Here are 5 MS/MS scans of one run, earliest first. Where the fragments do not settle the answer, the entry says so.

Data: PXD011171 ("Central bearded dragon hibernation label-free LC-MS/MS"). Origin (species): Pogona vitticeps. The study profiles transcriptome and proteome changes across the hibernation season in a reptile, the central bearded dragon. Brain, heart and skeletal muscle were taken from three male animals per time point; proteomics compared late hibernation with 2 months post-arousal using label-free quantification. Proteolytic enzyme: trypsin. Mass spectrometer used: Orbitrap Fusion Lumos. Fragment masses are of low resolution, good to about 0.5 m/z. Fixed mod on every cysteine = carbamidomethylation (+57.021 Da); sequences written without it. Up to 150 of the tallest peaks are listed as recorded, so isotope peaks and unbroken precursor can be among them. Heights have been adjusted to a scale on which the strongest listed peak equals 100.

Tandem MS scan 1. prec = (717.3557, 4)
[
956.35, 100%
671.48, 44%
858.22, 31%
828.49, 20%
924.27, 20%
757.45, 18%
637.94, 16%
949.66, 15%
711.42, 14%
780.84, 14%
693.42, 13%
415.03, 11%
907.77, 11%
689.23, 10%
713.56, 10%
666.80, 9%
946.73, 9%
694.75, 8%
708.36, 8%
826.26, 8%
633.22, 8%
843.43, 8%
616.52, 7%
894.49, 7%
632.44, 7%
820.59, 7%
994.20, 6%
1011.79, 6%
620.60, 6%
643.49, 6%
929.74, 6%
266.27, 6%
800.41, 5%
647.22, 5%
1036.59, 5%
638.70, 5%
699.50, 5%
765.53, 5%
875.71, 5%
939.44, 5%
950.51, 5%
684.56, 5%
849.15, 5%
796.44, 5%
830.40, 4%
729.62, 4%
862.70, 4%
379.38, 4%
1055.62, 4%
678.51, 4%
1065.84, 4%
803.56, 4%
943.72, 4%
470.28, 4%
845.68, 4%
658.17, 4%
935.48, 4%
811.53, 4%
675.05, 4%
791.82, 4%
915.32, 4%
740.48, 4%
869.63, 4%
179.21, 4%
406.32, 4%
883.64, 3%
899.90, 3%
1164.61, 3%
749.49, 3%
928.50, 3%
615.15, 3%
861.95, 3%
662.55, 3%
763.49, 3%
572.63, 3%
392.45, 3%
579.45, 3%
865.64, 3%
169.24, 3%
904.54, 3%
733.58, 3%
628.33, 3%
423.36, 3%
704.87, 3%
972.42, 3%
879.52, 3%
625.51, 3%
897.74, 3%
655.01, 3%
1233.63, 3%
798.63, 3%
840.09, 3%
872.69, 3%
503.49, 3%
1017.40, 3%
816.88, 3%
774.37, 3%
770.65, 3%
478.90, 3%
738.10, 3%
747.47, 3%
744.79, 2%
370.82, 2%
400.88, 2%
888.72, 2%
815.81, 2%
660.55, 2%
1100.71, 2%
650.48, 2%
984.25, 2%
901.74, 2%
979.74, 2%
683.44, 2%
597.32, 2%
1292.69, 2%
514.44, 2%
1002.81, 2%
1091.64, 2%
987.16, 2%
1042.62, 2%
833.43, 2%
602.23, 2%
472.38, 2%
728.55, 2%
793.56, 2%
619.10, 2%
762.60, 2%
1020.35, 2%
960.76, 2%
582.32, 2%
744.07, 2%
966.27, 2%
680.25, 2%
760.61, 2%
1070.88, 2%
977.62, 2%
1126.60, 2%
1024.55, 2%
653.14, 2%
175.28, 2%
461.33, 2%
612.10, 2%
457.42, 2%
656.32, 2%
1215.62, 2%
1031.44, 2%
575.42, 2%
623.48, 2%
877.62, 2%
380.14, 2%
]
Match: no peptide assigned

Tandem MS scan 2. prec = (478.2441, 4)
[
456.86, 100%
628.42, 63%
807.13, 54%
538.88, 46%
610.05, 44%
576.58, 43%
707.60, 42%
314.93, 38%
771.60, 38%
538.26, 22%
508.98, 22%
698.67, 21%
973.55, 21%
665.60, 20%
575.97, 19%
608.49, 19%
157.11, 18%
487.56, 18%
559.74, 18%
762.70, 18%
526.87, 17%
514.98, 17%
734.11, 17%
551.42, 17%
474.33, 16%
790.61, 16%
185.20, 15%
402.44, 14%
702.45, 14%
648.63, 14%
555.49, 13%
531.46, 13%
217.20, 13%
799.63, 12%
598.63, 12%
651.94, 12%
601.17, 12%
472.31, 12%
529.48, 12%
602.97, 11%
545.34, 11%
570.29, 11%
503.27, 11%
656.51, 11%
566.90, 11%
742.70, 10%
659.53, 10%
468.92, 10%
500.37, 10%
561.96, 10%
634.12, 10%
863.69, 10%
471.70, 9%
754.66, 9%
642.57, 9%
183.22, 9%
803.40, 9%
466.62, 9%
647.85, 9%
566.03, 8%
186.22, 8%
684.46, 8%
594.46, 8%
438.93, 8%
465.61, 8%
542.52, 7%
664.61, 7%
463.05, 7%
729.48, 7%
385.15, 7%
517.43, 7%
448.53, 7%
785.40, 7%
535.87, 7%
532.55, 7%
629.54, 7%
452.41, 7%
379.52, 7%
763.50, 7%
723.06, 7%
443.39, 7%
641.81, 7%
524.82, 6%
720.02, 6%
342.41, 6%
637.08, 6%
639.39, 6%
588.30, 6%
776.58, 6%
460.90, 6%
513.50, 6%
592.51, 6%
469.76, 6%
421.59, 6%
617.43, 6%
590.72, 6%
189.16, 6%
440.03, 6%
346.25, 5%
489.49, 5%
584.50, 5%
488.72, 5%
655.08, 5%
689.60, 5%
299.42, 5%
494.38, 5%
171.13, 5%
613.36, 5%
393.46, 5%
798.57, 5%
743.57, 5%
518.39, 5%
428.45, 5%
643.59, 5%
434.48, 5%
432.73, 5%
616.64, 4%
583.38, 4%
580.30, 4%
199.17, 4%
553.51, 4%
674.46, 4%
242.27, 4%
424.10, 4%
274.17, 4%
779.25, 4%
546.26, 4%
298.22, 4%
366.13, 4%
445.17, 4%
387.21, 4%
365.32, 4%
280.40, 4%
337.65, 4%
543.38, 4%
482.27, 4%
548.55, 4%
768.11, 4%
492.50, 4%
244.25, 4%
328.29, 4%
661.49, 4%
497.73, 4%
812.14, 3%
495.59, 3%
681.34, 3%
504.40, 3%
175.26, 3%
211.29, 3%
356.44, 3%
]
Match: unassigned

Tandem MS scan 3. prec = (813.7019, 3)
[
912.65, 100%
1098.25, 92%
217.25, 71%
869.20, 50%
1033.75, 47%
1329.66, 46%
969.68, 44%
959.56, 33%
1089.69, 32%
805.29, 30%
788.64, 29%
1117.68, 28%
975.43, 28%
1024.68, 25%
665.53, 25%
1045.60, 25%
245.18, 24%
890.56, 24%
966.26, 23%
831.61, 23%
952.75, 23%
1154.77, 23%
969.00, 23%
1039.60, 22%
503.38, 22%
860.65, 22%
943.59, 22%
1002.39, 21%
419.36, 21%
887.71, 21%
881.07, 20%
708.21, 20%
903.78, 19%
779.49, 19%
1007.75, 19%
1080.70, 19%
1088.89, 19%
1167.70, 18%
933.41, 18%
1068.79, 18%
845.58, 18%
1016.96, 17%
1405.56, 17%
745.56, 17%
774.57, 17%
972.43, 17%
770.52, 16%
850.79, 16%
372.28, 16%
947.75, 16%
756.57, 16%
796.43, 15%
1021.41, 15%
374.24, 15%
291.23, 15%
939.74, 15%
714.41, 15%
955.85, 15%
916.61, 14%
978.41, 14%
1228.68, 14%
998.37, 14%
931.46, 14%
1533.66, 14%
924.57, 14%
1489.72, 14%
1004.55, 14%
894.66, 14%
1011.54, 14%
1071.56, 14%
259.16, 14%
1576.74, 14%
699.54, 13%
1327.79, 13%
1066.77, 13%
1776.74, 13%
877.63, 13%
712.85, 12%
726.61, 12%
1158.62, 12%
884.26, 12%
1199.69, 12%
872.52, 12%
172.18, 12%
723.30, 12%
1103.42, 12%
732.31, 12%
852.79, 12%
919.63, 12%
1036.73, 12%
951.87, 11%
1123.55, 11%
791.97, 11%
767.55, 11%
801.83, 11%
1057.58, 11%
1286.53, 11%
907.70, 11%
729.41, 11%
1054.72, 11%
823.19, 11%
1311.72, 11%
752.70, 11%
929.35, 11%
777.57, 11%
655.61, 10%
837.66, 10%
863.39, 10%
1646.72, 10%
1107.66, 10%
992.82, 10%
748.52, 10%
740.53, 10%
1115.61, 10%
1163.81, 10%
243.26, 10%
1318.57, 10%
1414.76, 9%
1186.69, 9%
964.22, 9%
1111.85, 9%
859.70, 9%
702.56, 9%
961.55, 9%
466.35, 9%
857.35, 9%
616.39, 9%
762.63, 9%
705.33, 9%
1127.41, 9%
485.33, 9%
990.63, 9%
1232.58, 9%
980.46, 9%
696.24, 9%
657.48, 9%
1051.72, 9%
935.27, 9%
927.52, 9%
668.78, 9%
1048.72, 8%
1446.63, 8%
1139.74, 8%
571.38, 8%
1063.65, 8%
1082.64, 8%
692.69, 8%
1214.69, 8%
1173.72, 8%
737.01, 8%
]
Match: none found

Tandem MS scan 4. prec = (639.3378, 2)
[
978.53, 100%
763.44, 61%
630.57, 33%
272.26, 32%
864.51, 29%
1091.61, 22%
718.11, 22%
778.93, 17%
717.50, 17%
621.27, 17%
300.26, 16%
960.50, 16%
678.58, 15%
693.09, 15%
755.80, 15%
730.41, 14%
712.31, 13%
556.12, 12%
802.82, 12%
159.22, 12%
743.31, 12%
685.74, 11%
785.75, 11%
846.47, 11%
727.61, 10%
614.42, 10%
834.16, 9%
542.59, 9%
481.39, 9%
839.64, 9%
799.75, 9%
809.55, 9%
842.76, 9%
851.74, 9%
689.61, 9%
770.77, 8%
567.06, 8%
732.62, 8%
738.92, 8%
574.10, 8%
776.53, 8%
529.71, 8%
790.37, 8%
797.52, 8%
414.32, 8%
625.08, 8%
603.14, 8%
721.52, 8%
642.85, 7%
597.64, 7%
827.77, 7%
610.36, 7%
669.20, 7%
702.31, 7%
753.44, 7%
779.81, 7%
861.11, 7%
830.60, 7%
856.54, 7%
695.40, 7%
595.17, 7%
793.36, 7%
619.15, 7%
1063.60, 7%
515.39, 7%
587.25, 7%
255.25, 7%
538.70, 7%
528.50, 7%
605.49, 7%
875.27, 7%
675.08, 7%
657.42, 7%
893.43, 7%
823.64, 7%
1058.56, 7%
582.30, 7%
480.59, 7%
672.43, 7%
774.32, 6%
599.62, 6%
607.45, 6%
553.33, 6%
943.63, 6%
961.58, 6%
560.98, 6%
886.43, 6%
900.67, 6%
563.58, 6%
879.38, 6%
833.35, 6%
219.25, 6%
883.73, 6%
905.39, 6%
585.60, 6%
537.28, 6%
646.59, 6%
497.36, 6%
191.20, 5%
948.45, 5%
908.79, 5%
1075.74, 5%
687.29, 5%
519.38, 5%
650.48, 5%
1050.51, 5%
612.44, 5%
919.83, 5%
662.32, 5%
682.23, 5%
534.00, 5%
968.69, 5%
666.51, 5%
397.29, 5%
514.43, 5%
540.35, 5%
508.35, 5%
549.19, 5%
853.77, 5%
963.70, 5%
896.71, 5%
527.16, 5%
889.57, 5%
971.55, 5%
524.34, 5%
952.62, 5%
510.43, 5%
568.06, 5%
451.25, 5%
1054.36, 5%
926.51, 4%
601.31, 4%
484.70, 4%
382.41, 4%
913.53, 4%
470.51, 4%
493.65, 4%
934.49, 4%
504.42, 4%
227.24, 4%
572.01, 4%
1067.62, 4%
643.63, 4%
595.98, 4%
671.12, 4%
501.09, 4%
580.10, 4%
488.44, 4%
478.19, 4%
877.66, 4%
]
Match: WLNTPNTYLR - 35%
Annotation:
a2	272.26
b2	300.26
b3-NH3	397.29
b3	414.32
y3	451.25
b4-H2O	497.36
b5	612.44
precursor-H2O²⁺	630.57
y6	763.44
y7-H2O	846.47
y7	864.51
y8-H2O	960.50
y8	978.53
y9	1091.61

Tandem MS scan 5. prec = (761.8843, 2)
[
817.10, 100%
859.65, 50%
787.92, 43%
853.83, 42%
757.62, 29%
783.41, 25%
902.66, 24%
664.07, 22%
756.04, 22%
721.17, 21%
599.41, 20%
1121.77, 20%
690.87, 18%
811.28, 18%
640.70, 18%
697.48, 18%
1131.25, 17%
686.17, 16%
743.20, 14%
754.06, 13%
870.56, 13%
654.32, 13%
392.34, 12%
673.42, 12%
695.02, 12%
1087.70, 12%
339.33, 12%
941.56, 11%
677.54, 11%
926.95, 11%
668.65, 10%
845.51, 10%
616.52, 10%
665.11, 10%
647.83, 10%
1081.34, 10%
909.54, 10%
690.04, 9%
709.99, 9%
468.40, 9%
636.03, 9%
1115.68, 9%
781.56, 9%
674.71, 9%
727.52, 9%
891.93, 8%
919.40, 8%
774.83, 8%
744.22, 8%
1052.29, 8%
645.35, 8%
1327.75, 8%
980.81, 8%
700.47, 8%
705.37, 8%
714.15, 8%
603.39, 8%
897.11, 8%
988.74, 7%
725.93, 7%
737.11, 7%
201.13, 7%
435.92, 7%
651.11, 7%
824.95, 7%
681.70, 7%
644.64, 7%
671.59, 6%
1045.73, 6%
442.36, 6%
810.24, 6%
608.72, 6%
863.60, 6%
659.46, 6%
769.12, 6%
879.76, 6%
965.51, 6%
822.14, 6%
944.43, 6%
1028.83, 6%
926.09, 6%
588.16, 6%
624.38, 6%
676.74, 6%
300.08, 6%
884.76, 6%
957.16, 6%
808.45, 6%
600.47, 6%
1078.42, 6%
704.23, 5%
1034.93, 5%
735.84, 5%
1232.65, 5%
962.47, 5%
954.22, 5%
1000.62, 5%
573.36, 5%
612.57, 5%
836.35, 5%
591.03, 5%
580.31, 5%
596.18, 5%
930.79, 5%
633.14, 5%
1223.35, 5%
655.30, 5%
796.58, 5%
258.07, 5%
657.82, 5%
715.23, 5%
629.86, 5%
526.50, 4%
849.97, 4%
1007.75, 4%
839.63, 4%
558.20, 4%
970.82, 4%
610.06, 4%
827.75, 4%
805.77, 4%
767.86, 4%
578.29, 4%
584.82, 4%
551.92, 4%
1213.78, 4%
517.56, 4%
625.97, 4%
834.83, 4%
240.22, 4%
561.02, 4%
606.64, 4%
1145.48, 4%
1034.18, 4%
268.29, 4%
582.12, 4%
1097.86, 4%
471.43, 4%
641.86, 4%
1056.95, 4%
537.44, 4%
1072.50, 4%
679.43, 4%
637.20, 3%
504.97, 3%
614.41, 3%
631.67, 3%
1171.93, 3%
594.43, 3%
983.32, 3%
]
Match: unknown